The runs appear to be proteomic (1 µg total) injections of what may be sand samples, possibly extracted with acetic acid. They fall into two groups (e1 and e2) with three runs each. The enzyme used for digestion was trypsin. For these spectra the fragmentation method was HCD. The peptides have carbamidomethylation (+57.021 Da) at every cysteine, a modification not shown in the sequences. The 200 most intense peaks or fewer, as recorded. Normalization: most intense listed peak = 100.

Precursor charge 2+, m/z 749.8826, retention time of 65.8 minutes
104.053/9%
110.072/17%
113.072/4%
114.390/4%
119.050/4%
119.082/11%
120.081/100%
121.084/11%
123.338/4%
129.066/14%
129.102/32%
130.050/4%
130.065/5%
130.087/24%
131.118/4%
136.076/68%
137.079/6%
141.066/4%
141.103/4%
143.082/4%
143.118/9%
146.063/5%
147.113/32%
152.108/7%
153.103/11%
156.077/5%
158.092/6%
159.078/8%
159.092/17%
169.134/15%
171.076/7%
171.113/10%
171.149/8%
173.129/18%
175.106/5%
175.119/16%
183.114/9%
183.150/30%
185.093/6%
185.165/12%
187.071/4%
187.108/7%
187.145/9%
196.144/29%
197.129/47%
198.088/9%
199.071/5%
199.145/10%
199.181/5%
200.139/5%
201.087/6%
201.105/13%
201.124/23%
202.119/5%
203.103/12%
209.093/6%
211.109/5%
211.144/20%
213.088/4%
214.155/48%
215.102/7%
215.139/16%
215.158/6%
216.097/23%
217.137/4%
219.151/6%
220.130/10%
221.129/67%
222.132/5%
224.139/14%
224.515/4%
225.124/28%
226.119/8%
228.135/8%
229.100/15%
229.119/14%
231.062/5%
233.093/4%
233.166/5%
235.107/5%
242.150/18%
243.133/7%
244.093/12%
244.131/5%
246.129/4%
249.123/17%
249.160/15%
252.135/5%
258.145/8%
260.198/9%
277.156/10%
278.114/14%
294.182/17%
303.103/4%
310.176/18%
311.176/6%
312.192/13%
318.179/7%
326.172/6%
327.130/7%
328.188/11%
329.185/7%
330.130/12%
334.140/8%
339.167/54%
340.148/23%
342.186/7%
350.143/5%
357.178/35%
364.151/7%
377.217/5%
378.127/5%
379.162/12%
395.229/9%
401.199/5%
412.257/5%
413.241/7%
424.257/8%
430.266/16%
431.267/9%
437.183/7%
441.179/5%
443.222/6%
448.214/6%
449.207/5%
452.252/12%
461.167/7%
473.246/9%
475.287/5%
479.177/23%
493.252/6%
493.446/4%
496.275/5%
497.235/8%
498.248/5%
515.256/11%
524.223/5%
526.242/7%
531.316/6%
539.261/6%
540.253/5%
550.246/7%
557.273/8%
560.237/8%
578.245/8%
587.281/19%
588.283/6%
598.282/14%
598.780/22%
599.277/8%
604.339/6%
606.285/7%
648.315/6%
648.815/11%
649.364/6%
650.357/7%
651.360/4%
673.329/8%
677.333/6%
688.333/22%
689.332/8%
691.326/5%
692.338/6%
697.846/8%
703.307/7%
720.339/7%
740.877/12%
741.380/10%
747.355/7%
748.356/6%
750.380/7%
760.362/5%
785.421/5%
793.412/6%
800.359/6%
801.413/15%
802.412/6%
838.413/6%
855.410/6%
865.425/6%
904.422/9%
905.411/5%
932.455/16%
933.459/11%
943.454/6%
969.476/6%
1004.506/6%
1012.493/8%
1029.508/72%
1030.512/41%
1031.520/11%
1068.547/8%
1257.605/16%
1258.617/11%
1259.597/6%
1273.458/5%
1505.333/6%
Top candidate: QLDLPMLTNYYK (confidence 99%)
Modified residues: none
Bond coverage: 10 of 11
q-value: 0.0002
Order not fixed by the main ion series: Q1-L2
Fragment annotation:
ion	m/z
y(8)	1029.508
Y immonium	136.076
b(3)-H2O	339.167
a(2)	214.155
y(8) isotope	1030.512
b(3)	357.178
y(1)	147.113
y(1)-H2O	129.102
b(2)-NH3	225.124
y(1)-NH3	130.087
b(3)-NH3	340.148
y(5)	688.333
y(4)	587.281
y(2)	310.176
b(2)	242.150
y(7)	932.455
y(10)	1257.605
y(6)	801.413
b(2)-H2O	224.139
internal TNY	379.162
b(4)-H2O	452.252
parent-H2O 2+	740.877
y(7) isotope	933.459
y(8) 2+	515.256
y(8) 2nd isotope	1031.520
y(10) isotope	1258.617
parent-H2O 2+ isotope	741.380
M immonium	104.053
y(3)	473.246
y(8)-NH3	1012.493
internal PMLTN	557.273
y(5) isotope	689.332
internal PMLTNY	720.339
a(3)	329.185
internal LPM	342.186
y(4) isotope	588.283
y(11)-NH3 2+	677.333
y(6) isotope	802.412
Y immonium isotope	137.079
internal DLP	326.172
a(2) isotope	215.158
internal NYY	441.179